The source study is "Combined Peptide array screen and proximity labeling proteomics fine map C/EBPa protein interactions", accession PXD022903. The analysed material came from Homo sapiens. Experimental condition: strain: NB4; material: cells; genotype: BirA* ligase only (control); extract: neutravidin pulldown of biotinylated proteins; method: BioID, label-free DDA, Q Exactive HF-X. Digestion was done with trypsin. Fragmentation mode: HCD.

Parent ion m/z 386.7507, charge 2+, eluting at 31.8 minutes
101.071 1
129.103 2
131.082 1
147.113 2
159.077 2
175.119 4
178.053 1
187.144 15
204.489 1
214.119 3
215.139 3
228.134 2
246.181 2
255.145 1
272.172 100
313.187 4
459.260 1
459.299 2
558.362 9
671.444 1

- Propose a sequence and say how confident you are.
    TLVNVVK (0.99)

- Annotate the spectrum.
  147.113: y1 | 246.181: y2 | 558.362: y5 | 671.444: y6 | 215.139: b2 | 129.103: y1-H2O | 187.144: a2 | 313.187: int(VNV)

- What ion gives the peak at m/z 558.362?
  m/z: 558.362 | Ion: y5 | Description: the last 5 residues (VNVVK), charge 1+

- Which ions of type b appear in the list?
  b2.